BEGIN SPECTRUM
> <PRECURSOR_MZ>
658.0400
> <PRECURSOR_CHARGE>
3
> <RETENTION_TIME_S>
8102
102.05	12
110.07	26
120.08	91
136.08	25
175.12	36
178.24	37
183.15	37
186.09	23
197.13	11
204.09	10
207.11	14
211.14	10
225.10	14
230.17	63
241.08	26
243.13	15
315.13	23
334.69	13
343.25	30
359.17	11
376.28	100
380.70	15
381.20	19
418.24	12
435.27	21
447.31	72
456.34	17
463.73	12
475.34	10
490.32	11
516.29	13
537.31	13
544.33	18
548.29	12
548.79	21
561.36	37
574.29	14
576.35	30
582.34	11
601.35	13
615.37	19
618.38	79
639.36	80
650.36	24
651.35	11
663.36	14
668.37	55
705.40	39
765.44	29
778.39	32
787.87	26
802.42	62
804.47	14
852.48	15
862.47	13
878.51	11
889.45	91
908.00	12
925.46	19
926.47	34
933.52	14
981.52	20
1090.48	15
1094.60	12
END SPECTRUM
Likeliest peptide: QLLQANPILESFGNAK(tmt)
Conf.: confident, 99%
PTMs: a TMT 6/10/11-plex tag on K16
Formula: C86[13C]4H147N22[15N]O26
Error: -0.5 ppm
Cleavages seen: 9 of 15
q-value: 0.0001
Protein: Myosin heavy chain 10 (MYH10, A0ABI7Z1Y0)
Position in protein: 217-232
Protein's organism: Felis catus
Observed mass: 1971.098 Da
Assigned peaks: y1 +K(tmt) (376.28), y2 +A (447.31), y3 +N (561.36), y4 +G (618.38), y5 +F (765.44), y6 +S (852.48), y7 +E (981.52), y8 +L (1094.60), b6 (668.37), b8 +PI (878.51), y3-NH3 (544.33), y4-NH3 (601.35), b5-NH3 (537.31), b6-H2O (650.36), b6-NH3 (651.35), imm E (102.05), imm F (120.08), whole tag (230.17)

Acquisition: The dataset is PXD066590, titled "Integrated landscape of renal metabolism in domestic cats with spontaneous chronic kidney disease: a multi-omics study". Taxon: Felis catus. Conditions of this sample: material: kidney medulla. The proteins underwent trypsin digestion. Instrument for these spectra: Orbitrap Fusion Lumos.